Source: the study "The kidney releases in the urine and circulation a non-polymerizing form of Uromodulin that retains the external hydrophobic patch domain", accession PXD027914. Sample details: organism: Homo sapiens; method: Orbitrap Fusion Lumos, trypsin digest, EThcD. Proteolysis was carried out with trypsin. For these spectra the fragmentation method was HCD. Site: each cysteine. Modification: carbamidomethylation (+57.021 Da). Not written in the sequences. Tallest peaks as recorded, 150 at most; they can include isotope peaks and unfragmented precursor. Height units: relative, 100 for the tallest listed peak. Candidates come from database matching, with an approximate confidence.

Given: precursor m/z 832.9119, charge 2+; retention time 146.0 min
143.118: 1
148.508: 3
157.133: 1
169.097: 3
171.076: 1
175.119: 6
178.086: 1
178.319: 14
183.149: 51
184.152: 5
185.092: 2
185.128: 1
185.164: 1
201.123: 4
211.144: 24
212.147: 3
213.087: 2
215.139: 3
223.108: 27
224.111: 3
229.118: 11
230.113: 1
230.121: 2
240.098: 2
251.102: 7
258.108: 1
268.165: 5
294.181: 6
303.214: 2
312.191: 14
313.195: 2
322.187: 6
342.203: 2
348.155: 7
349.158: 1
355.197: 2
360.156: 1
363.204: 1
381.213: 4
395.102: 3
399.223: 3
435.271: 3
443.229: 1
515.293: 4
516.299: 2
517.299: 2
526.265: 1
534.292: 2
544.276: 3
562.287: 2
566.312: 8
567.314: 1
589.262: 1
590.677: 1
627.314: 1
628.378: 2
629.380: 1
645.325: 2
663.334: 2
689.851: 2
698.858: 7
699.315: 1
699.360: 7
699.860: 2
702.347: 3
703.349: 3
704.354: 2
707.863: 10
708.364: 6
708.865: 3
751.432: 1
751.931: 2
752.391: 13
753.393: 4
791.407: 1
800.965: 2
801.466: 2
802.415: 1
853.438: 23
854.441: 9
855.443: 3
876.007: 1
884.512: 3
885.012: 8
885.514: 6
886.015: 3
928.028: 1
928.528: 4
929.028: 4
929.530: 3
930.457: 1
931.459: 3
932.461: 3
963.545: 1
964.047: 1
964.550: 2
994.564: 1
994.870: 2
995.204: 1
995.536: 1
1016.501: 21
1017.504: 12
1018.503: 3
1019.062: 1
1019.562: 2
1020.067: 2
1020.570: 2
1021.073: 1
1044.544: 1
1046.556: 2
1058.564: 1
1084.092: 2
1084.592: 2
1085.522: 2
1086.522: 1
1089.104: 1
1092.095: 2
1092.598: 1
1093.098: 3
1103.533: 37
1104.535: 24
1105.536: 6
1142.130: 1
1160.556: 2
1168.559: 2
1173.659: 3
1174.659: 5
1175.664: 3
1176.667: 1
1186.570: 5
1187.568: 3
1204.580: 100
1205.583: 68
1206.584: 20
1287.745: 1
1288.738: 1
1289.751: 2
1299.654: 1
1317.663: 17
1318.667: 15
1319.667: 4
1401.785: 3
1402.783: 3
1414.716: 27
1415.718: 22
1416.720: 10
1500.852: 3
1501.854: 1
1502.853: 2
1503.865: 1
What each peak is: 175.12 [y1 +R]; 322.19 [y2 +F]; 435.27 [y3 +I]; 566.31 [y4 +M]; 752.39 [y5 +W]; 853.44 [y6 +T]; 1016.50 [y7 +Y]; 1103.53 [y8 +S]; 1204.58 [y9 +T]; 1317.66 [y10 +I]; 1414.72 [y11 +P]; 707.86 [y11^2]; 251.10 [b2 +SY]; 348.16 [b3 +P]; 562.29 [b5 +IT]; 1085.52 [y8-H2O]; 1186.57 [y9-H2O]; 1299.65 [y10-H2O]; 698.86 [y11-H2O^2]; 443.23 [b4-H2O]; 544.28 [b5-H2O]; 223.11 [a2]; 534.29 [a5]; 183.15 [internal PI-CO]; 211.14 [internal PI]; 215.14 [internal IT]; 294.18 [internal PIT-H2O]; 312.19 [internal PIT]; 399.22 [internal PITS]; 663.33 [internal PITSYT]; 184.15 [internal PI-CO+i]; 212.15 [internal PI+i]; 224.11 [a2+i]; 313.20 [internal PIT+i]; 349.16 [b3+i]; 567.31 [y4+i]; 699.36 [y11-H2O^2+i]; 699.86 [y11-H2O^2+2i]; 708.36 [y11^2+i]; 708.87 [y11^2+2i]; 753.39 [y5+i]; 854.44 [y6+i]; 855.44 [y6+2i]; 1017.50 [y7+i]; 1018.50 [y7+2i]; 1086.52 [y8-H2O+i]; 1104.54 [y8+i]; 1105.54 [y8+2i]; 1187.57 [y9-H2O+i]; 1205.58 [y9+i]; 1206.58 [y9+2i]; 1318.67 [y10+i]; 1319.67 [y10+2i]; 1415.72 [y11+i]; 1416.72 [y11+2i]
Peptide: SYPITSYTWMIFR, probability 0.50; alternatively SYPITSYTWMLFR, probability 0.50
Leucine and isoleucine cannot be told apart here.
Neutral mass: 1663.809 Da